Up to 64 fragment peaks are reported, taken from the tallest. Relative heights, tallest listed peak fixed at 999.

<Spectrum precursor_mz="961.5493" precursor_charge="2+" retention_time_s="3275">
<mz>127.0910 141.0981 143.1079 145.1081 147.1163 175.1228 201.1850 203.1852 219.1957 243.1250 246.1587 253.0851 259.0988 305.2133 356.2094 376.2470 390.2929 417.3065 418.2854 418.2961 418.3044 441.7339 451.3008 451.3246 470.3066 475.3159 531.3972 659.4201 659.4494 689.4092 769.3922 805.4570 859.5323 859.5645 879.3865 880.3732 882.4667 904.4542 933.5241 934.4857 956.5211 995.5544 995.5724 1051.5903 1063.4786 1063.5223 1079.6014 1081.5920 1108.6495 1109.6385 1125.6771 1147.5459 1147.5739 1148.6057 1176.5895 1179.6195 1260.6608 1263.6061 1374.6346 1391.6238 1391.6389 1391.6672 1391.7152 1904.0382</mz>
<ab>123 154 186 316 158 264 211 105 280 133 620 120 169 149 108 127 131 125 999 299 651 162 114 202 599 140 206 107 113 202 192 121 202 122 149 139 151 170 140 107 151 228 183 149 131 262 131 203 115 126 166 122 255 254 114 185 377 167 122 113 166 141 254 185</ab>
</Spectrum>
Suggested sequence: (itraq8)-IIQSLLAGGFEQDAR 90%
Mods: an iTRAQ 8-plex tag on the N-terminus; Formula: C78[13C]7H140N23[15N]O26; Mass error: +13.8 ppm; Intensity explained: 18%; Bonds covered: 8 of 14; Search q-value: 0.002; Protein match: PROP1-like PPR domain-containing protein (Ahy_B06g086126, A0A444YWU7); Residues: 666-680
Peak annotations: 175.1228: y1; 246.1587: y2; 305.2133: cleaved tag; 418.2961: b1; 659.4494: b3; 859.5645: b5; 879.3865: y8; 1063.5223: y10; 1176.5895: y11; 1391.7152: y13

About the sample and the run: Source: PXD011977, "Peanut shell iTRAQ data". Source organism: Arachis hypogaea. Proteomic identification and quantitation of peanut shells under different treatment conditions. Samples were iTRAQ-labelled, pooled into two multiplexed sets, and each set was separated into high-pH reversed-phase fractions analysed by LC-MS/MS. Experimental condition: run type: fraction series; material: shell; extract: high-pH reversed-phase peptide fraction; itraq channels: mixed treatment conditions. Digestion protease: trypsin. Analysis was carried out on TripleTOF 5600.